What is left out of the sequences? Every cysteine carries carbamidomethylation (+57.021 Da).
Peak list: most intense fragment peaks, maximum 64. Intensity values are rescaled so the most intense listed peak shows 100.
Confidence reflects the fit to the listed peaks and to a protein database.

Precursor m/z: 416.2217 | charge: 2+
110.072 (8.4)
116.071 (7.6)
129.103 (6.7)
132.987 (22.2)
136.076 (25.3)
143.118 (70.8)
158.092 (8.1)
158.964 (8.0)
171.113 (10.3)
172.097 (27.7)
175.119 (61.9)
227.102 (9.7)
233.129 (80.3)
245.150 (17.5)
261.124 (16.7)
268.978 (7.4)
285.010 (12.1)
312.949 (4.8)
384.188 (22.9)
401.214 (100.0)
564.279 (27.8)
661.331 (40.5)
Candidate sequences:
1) AVPYPQ[Deamidated]R (95%)
Elemental formula: C38H58N10O11
Calculated mass: 830.4287 Da
Precursor error: +0.2 ppm
Intensity explained: 79%
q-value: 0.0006
Protein: Beta-casein (CSN2, P02666)
Location: 192-198
Organism: Bos taurus
Order not fixed by the main ion series: A1-V2, P5-Q6
Assignments:
  401.214 y3
  233.129 internal PY-CO
  143.118 a2
  175.119 y1
  661.331 y5
  564.279 y4
  136.076 imm Y
  384.188 y3-NH3
  261.124 internal PY
  171.113 b2
  227.102 internal PQ[Deamidated]
  158.092 y1-NH3

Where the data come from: The sample comes from Rattus norvegicus. Sample details: method: nanoLC-MS/MS, data-dependent acquisition, label-free. Enzyme: trypsin.